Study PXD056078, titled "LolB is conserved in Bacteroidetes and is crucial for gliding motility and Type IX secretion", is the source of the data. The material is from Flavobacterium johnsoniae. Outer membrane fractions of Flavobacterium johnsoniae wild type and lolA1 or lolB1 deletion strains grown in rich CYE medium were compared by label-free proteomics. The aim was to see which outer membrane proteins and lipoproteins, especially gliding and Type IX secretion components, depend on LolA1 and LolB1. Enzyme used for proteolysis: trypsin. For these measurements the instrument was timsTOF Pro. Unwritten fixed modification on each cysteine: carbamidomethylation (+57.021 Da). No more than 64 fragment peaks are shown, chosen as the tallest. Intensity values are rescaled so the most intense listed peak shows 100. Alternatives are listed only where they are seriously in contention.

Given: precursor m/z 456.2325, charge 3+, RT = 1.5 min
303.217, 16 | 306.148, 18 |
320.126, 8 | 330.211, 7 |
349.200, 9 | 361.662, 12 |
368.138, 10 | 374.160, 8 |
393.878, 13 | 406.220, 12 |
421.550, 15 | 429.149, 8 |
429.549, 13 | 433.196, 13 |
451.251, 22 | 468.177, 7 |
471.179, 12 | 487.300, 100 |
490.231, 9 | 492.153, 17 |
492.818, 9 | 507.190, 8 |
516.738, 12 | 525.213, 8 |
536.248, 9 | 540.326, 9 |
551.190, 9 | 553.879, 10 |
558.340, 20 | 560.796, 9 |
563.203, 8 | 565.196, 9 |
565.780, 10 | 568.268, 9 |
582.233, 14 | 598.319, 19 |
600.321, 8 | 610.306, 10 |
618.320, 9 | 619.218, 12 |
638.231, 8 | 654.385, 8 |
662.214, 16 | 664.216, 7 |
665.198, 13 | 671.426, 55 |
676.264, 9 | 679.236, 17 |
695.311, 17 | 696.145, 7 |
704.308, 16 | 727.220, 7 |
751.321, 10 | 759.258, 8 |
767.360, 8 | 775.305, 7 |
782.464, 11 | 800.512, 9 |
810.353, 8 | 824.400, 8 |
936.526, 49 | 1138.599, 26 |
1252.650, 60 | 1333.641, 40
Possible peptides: {"NGGSDHQIAPSKR": "high"}
Chemical formula: C55H91N21O20
Neutral mass: 1365.676 Da
Residues whose order the peaks leave open: S4-Q7, P10-S11, K12-R13
Labelled peaks: {"487.300": "y4", "1252.650": "y12", "671.426": "y6", "1138.599": "y10", "558.340": "y5", "598.319": "y11^2", "303.217": "y2", "782.464": "y7-NH3", "551.190": "b6-NH3", "618.320": "y12-NH3^2", "560.796": "y10-H2O^2", "540.326": "y5-H2O"}